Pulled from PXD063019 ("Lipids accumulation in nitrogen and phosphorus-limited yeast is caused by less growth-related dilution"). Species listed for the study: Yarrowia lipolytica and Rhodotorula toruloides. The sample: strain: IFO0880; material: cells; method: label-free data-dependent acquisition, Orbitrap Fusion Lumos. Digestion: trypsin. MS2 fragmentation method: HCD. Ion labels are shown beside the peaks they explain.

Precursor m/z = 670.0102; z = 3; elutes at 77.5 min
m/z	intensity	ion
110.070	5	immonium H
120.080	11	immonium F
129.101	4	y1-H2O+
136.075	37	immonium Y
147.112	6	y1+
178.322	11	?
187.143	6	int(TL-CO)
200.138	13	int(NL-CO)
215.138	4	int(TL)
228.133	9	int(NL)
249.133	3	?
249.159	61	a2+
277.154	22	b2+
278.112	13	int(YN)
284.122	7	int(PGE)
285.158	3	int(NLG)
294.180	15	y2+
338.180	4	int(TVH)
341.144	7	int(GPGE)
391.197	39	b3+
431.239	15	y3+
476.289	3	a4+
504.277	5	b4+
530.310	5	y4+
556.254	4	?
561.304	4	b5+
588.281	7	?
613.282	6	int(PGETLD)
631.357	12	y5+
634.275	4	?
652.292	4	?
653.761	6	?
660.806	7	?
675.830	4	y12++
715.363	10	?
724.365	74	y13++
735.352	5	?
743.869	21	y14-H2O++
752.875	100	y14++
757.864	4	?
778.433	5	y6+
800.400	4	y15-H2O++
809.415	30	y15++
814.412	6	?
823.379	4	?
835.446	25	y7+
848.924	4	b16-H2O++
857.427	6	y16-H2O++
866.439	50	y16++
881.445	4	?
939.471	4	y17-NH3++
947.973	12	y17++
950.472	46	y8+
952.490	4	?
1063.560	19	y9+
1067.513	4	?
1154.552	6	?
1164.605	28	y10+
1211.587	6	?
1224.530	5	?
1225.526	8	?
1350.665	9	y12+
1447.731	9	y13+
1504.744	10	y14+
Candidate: LYNLGPGETLDGFTVHFK 99%
Molecular formula: C94H138N22O27
Bond coverage: 16 of 17
Observed mass: 2007.009 Da
Residues the ladder does not order: G7-E8